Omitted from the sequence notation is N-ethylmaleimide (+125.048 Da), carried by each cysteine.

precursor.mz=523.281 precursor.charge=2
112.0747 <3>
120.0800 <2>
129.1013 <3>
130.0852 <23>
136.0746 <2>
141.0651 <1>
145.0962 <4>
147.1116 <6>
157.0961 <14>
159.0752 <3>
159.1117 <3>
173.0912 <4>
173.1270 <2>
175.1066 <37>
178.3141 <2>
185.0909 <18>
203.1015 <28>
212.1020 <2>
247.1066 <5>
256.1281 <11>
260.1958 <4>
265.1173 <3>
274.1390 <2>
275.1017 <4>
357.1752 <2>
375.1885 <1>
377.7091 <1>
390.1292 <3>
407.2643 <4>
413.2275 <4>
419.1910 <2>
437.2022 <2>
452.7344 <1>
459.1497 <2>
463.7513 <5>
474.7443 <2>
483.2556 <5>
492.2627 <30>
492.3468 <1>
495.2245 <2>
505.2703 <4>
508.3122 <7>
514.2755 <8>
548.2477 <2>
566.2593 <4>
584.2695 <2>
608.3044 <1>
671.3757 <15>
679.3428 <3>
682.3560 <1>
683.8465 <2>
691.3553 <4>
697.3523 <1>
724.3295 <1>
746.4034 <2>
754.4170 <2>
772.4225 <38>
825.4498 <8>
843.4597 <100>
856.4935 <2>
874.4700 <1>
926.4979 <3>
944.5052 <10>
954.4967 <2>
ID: TTATYTFIK (0.99)
Formula: C49H76N10O15; Theoretical neutral mass: 1044.5492 Da; Explained intensity: 76%; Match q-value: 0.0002; Observed mass: 1044.547 Da
Fragment matches: [(120.0800, "Imm-F"), (129.1013, "y1-H2O+"), (130.0852, "y1-NH3+"), (136.0746, "Imm-Y"), (145.0962, "internal TA-CO"), (147.1116, "y1+"), (173.0912, "internal TA"), (175.1066, "a2+"), (185.0909, "b2-H2O+"), (203.1015, "b2+"), (247.1066, "internal TY-H2O"), (256.1281, "b3-H2O+"), (260.1958, "y2+"), (265.1173, "internal TY"), (274.1390, "b3+"), (357.1752, "b4-H2O+"), (375.1885, "b4+"), (377.7091, "y6-H2O++"), (407.2643, "y3+"), (413.2275, "y7-H2O++"), (437.2022, "internal TATY"), (463.7513, "y8-H2O++"), (508.3122, "y4+"), (514.2755, "parent-H2O++"), (671.3757, "y5+"), (754.4170, "y6-H2O+"), (772.4225, "y6+"), (825.4498, "y7-H2O+"), (843.4597, "y7+"), (926.4979, "y8-H2O+"), (944.5052, "y8+")]

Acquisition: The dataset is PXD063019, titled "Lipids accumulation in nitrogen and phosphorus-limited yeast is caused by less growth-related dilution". The study's record names Yarrowia lipolytica and Rhodotorula toruloides. Conditions of this sample: strain: IFO0880; material: cells; method: label-free data-dependent acquisition, Orbitrap Fusion Lumos. For digestion, trypsin was used. Precursor fragmentation: HCD.